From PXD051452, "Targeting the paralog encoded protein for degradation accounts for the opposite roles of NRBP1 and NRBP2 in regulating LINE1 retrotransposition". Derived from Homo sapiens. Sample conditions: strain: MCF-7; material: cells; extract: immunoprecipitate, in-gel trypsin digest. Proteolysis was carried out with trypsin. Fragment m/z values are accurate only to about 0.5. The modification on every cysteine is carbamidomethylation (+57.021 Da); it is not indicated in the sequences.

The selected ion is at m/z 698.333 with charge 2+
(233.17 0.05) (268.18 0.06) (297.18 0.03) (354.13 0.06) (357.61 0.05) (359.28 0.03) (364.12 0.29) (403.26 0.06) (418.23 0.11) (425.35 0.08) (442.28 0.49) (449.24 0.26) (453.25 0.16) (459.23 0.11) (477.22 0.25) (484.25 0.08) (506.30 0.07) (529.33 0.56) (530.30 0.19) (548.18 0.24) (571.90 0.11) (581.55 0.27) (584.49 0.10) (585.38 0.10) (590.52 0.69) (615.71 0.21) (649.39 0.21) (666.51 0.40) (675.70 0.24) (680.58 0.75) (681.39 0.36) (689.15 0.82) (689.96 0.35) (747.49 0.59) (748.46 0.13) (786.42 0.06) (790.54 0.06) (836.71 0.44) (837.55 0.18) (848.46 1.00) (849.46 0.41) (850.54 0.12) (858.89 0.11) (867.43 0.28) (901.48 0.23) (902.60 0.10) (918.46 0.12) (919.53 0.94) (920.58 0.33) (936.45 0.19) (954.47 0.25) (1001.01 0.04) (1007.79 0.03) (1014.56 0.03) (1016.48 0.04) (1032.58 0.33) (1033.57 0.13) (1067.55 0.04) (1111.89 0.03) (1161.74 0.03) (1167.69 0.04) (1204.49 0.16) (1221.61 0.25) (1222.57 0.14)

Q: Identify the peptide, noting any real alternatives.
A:
  SEM(+15.99)IATW(+31.99)SPAVR	probable, 90%

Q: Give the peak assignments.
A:
mz,ion
364.12,b(3)
442.28,y(4)
449.24,a(4)
459.23,b(4)-H2O
477.22,b(4)
529.33,y(5)
548.18,b(5)
590.52,y(10)²⁺
649.39,b(6)
689.15,precursor-H2O²⁺
747.49,y(6)
748.46,y(6) isotope
848.46,y(7)
849.46,y(7) isotope
867.43,b(7)
901.48,y(8)-H2O
902.60,y(8)-H2O isotope
919.53,y(8)
920.58,y(8) isotope
936.45,b(8)-H2O
954.47,b(8)
1014.56,y(9)-H2O
1032.58,y(9)
1033.57,y(9) isotope
1161.74,y(10)-H2O
1221.61,b(11)
1222.57,b(11) isotope